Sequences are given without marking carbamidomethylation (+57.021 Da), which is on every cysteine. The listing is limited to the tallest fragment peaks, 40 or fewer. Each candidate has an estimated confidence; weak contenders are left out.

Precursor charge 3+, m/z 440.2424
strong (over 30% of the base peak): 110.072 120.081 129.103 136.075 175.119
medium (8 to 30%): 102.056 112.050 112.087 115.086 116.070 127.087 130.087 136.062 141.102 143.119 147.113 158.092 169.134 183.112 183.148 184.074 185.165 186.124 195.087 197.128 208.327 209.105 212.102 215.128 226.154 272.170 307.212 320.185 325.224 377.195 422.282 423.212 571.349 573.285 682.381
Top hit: KPVPVEGS[+79.9663]LGKK
Posterior probability: 0.90
Other contenders: none found
Modified residues: phosphorylation on S8 | Formula: C56H100N15O19P | Monoisotopic mass: 1317.7058 Da | Mass error: -0.3 ppm | Matched intensity: 30% | Cleavages seen: 4 of 11 | Protein: Amino acid permease (NCU05776, V5IKP7) | Taxon: Neurospora crassa | Observed mass: 1317.705 Da | Order not shown by the fragments: K1-P2, V5-K11
Annotation: E immonium (102.056), y1-H2O (129.103), y1-NH3 (130.087), y1 (147.113), b2 (226.154), b3-H2O (307.212), b3 (325.224), b4 (422.282), y6-H3PO4 (571.349)

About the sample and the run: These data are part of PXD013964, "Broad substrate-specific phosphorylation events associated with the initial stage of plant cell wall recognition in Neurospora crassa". The sample under study is from Neurospora crassa. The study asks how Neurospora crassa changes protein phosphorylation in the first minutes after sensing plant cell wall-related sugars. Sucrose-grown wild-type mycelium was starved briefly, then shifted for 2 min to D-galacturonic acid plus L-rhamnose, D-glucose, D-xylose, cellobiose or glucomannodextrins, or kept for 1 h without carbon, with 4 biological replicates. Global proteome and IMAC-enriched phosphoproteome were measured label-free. Digestion protease: trypsin. Measured on Q Exactive.